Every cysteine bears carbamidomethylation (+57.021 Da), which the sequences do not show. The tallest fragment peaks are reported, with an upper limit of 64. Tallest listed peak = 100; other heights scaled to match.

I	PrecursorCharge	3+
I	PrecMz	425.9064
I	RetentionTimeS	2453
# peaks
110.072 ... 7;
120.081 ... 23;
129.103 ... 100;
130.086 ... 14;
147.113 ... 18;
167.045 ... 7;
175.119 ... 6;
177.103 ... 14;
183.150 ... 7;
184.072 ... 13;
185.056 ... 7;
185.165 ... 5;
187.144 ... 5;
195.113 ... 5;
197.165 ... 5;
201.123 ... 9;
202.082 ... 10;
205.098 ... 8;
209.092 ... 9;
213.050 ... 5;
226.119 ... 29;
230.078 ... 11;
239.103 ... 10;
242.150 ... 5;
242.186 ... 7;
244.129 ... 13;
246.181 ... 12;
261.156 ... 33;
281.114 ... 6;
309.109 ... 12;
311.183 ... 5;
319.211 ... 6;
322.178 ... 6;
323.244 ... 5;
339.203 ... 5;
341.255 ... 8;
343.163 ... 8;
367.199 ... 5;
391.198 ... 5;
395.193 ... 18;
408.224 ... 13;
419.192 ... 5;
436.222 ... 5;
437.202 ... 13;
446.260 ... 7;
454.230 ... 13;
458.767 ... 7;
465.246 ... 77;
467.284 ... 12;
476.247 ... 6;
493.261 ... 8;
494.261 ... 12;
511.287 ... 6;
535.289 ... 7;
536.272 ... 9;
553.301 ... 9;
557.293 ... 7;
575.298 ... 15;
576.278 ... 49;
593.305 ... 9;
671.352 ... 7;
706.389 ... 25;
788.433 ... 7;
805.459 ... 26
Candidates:
* [Carbamyl]-GEIKVLQGFNK - high, 99%
Molecular formula: C57H94N16O17
Calculated monoisotopic mass: 1274.6983 Da
Mass error: -0.7 ppm
Source protein: Golgi-associated PDZ and coiled-coil motif-containing protein (GOPC, Q9HD26)
Location: 413-423
Order taken from the database: G1-E2
Identified fragments: 120.081 (immonium F); 129.103 (y1-H2O); 130.086 (y1-NH3); 147.113 (y1); 177.103 (internal GF-CO); 202.082 (a2); 205.098 (internal GF); 230.078 (b2); 242.150 (internal LQ); 242.186 (internal IK); 244.129 (y2-NH3); 261.156 (y2); 341.255 (internal IKV); 343.163 (b3); 391.198 (y3-NH3); 408.224 (y3); 454.230 (b4-NH3); 458.767 (y8-NH3++); 465.246 (y4); 467.284 (y8++); 553.301 (b5-NH3); 576.278 (y5-NH3); 593.305 (y5); 706.389 (y6); 788.433 (y7-NH3); 805.459 (y7)

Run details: Species of origin: Homo sapiens. Fragmented by HCD.